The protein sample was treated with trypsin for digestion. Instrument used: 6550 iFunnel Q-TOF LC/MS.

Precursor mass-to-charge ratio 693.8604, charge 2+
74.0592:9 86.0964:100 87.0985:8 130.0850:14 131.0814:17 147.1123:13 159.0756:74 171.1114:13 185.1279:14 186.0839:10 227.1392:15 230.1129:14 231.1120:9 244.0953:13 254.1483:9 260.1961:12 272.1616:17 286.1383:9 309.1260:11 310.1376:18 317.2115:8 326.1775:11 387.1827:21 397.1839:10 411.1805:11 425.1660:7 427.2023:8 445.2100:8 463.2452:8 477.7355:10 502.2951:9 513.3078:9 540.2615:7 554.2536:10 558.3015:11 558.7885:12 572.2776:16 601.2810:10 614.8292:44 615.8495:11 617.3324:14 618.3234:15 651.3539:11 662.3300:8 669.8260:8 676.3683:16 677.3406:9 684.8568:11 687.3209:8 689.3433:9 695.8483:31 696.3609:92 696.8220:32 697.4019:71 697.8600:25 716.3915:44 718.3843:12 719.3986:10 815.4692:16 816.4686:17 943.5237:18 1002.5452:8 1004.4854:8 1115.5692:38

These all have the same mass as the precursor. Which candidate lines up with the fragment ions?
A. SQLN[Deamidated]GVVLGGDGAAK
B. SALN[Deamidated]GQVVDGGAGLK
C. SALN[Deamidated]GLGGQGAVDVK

B fits best.

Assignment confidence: secure
Identified fragments: [(86.0964, "Imm-L/I"), (159.0756, "b2"), (716.3915, "y8"), (614.8292, "y13^2+"), (1115.5692, "y12"), (387.1827, "b4"), (943.5237, "y10"), (131.0814, "a2"), (272.1616, "b3"), (816.4686, "y9 13C"), (815.4692, "y9"), (572.2776, "b6"), (617.3324, "y7"), (185.1279, "internal-AL"), (130.0850, "y1-NH3"), (171.1114, "internal-GL"), (147.1123, "y1"), (260.1961, "y2"), (684.8568, "precursor-H2O^2+"), (554.2536, "b6-H2O"), (502.2951, "y6"), (286.1383, "internal-LN[Deamidated]G"), (254.1483, "b3-H2O"), (87.0985, "Imm-L/I 13C")]